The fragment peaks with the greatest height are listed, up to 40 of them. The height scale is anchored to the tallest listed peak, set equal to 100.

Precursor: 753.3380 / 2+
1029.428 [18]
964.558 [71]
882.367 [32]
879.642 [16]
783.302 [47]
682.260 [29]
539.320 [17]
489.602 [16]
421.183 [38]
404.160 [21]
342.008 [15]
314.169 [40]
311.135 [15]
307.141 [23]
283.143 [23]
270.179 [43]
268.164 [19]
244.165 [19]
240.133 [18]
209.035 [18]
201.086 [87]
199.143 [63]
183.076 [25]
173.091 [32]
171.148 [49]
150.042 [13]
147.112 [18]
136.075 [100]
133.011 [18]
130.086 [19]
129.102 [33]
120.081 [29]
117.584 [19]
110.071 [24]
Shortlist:
1) EAIYFVTC[Carbamidomethyl]TNC[Carbamidomethyl]K, near certain
Formula: C65H100N16O21S2
Matched intensity: 57%
From protein: Uncharacterized protein (NITMOv2_0686, A0A0K2G937)
Taxon: Nitrospira moscoviensis
Observed mass: 1504.661 Da
Fragment matches: {"120.081": "imm F", "129.102": "y1-H2O", "130.086": "y1-NH3", "136.075": "imm Y", "147.112": "y1", "173.091": "a2", "183.076": "b2-H2O", "201.086": "b2", "283.143": "internal-YF-CO", "307.141": "y2", "311.135": "internal-YF", "314.169": "b3", "404.160": "y3-NH3", "421.183": "y3", "682.260": "y5", "783.302": "y6", "882.367": "y7"}

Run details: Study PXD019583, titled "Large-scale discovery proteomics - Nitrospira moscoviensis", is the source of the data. This one is from Nitrospira moscoviensis. Sample conditions: run type: fraction series; strain: M-1; genome: NZ_CP011801.1; material: cells; medium: NOB mineral salts medium with nitrite; setting: membrane bioreactor, steady state; extract: soluble protein fraction, high pH reversed-phase fractionated; fraction: high pH fraction 8. Digestion protease: trypsin. MS/MS acquired on Q Exactive.